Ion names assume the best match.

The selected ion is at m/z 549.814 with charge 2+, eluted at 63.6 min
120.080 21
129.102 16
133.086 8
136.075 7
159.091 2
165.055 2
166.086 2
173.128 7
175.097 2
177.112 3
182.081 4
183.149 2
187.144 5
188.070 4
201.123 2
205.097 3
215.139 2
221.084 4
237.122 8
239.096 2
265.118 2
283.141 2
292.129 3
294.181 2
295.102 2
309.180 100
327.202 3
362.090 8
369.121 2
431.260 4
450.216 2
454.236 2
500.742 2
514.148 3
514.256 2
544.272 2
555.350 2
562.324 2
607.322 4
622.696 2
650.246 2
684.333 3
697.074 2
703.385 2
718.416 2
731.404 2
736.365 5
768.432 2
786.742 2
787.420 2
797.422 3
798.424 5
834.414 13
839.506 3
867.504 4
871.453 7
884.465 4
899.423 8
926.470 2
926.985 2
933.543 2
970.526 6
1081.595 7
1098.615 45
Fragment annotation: 120.080 [imm(F)], 136.075 [imm(Y)], 166.086 [y(1)], 294.181 [y(2)], 544.272 [y(4)], 555.350 [b(5)], 718.416 [b(6)], 871.453 [y(7)], 933.543 [b(8)], 970.526 [y(8)], 1098.615 [precursor]
Interpretation: KVVDIYSKF, probable
Intensity explained: 25%
Order not shown by the fragments: V3-I5

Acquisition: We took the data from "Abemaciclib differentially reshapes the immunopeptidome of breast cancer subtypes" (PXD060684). Sample from Homo sapiens. Sample conditions: strain: CAMA-1; material: cell line; health: breast adenocarcinoma (HR+); treatment: abemaciclib. The peptides under study were measured in the absence of a protease digestion step. Acquired on LTQ FT.